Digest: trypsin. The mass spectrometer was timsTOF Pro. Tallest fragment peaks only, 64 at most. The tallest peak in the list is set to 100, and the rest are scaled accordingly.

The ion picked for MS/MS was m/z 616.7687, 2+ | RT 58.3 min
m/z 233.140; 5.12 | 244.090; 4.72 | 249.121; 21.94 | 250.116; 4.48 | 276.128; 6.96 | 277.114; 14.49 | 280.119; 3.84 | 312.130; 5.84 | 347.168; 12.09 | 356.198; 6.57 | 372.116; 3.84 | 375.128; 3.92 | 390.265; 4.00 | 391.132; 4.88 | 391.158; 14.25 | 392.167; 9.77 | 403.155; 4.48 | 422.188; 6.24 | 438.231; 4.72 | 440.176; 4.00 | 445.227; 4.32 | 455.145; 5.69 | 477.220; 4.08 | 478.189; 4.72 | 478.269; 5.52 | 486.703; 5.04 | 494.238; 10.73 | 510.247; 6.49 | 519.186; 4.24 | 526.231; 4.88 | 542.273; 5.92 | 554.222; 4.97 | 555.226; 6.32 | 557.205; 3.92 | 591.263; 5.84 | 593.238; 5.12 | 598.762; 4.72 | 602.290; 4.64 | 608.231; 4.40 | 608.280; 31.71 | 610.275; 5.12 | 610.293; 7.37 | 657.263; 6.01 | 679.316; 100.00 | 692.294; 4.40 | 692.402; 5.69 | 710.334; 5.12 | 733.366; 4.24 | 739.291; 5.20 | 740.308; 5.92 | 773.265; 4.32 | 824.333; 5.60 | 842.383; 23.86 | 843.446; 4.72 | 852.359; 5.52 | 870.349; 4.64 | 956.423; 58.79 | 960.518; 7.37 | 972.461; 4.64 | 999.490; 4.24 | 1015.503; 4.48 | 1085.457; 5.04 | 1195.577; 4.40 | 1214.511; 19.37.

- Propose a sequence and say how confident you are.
  #1 FENYANFDGR (confidence 0.99)

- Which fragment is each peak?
  a2 at 249.121, b2 at 277.114, y3 at 347.168, b3 at 391.158, y4 at 494.238, a4 at 526.231, b4 at 554.222, y5-17 at 591.263, b5-17 at 608.231, y5 at 608.280, y6 at 679.316, b6 at 739.291, y7 at 842.383, y8 at 956.423, y9 at 1085.457

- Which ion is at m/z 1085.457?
  The peak at m/z 1085.457 is the ion y9, which here means the last 9 residues (ENYANFDGR), charge 1+.

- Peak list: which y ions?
  y3, y4, y5, y6, y7, y8 and y9.

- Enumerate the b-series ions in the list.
  b2, b3, b4 and b6.